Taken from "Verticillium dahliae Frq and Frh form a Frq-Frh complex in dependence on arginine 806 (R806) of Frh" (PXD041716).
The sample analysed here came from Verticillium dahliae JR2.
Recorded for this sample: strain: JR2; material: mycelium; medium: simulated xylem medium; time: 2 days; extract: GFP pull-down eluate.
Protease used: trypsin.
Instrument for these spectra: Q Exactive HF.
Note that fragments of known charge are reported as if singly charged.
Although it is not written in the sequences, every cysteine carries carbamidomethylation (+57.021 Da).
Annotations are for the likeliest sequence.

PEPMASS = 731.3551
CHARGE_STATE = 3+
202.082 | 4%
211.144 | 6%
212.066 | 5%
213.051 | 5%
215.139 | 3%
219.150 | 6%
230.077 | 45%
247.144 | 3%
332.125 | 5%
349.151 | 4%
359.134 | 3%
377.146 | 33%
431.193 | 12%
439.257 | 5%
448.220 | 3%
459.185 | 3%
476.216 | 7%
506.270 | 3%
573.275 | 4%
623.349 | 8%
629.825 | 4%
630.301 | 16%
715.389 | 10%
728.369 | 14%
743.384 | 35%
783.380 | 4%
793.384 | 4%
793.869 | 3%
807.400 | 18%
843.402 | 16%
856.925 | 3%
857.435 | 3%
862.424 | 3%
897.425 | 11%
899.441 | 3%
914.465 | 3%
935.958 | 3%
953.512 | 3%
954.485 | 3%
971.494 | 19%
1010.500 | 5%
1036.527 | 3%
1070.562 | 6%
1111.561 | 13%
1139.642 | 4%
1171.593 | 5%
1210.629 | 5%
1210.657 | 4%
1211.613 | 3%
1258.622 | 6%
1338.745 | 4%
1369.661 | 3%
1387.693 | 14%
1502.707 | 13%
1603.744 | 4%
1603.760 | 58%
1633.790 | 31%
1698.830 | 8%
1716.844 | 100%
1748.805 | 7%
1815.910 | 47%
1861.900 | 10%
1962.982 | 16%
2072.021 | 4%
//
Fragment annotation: y5 at 728.369, y6 at 843.402, y7 at 971.494, y8 at 1070.562, y10²⁺ at 629.825, y11 at 1387.693, y12 at 1502.707, y13 at 1603.760, y14 at 1716.844, y15 at 1815.910, y16 at 1962.982, b2 at 230.077, b3 at 377.146, b4 at 476.216, y13-H2O²⁺ at 793.384, y13-NH3²⁺ at 793.869, y14-H2O at 1698.830, b2-H2O at 212.066, b2-NH3 at 213.051, b3-H2O at 359.134, b4-NH3 at 459.185, a2 at 202.082, a3 at 349.151, a4 at 448.220, internal-IT at 215.139, internal-FV-CO at 219.150, internal-FV at 247.144
Proposed peptides:
- DNFVITDESTVKDYYNIR (99%)
Molecular formula: C97H146N24O34
Monoisotopic mass: 2191.0433 Da
Precursor mass error: +0.1 ppm
Explained intensity: 62%
Bonds covered: 11 of 17